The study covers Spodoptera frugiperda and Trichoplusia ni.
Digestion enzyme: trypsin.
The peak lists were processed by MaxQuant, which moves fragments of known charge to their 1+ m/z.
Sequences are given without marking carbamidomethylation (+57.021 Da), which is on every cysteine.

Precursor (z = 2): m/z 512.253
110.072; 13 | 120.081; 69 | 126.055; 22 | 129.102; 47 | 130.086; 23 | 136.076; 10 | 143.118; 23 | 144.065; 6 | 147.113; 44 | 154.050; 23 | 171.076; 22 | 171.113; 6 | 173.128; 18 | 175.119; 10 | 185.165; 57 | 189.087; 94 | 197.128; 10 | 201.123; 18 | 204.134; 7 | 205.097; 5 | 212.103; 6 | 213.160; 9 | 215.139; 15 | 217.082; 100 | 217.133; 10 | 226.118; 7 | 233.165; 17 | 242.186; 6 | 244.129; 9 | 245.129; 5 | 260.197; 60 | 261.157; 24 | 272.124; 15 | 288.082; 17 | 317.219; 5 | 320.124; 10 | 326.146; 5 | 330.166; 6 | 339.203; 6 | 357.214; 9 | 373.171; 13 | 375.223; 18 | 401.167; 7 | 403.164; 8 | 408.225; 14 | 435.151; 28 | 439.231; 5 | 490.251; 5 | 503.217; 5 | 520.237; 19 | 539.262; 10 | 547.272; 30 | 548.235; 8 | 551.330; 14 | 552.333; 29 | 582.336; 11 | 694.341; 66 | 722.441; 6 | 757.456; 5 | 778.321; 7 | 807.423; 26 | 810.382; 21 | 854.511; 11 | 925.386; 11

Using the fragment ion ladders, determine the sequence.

A neutral mass of 1022.491 Da follows from the precursor at m/z 512.253 with charge 2+.

y fragments, read from the C-terminus, starting with one water and one proton (19.018):
y1 147.113: +128.095 = K
y2 260.197: +113.084 = L/I
y3 375.223: +115.026 = D
y4 490.251: +115.028 = D
y5 547.272: +57.021 = G
y6 694.341: +147.069 = F
y7 807.423: +113.082 = L/I
From the final y ion to the full peptide (MH+): 216.08 = a mass that would fit D + T, or E + S

b ladder (N-terminus first), start = proton (1.007):
b2 217.082: +216.075 = a mass that would fit D + T, or E + S
b3 330.166: +113.084 = L/I

Reading, N- to C-terminus: (216.075 Da)LFGDDLK (unresolved stretches are given as masses). Any L could be I.

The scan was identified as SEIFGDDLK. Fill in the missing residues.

SE accounts for the 216.075 gap (calc. 216.075).
Its calculated mass is 1022.492 Da, and the precursor gives 1022.491.

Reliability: near certain
Ion assignments: 147.113: y1 | 260.197: y2 | 375.223: y3 | 490.251: y4 | 547.272: y5 | 694.341: y6 | 807.423: y7 | 217.082: b2 | 330.166: b3 | 129.102: y1-H2O | 130.086: y1-NH3 | 242.186: y2-H2O | 357.214: y3-H2O | 189.087: a2 | 205.097: FG internal | 288.082: GDD internal | 320.124: FGD internal | 401.167: GDDL internal | 435.151: FGDD internal | 120.081: imm. F